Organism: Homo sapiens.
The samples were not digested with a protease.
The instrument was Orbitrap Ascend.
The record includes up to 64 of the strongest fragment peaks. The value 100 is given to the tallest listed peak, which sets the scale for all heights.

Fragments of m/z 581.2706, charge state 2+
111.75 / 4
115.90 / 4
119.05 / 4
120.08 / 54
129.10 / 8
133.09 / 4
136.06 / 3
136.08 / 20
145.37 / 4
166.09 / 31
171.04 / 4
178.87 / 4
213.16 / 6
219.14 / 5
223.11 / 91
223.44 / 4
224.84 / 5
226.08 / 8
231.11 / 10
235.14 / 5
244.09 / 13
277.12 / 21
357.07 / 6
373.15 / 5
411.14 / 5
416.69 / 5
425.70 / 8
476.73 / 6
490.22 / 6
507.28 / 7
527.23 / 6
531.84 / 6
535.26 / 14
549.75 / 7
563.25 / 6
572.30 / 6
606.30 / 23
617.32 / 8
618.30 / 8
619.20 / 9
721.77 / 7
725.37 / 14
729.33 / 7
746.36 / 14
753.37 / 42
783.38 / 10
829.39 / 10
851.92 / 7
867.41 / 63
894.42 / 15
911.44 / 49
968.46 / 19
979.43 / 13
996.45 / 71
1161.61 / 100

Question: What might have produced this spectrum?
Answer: SYQRAFNEF
Match confidence: firm, 99%

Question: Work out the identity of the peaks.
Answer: imm. F at 120.08 | imm. Y at 136.08 | y(1) at 166.09 | a(2) at 223.11 | internal NE-H2O at 226.08 | internal NE at 244.09 | y(2)-H2O at 277.12 | b(7)-NH3++ at 425.70 | b(8)-NH3++ at 490.22 | b(4) at 535.26 | b(5) at 606.30 | a(6) at 725.37 | b(6) at 753.37 | y(6) at 783.38 | b(7) at 867.41 | y(7)-NH3 at 894.42 | y(7) at 911.44 | a(8) at 968.46 | b(8)-NH3 at 979.43 | b(8) at 996.45

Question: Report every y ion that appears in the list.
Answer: y1, y6 and y7.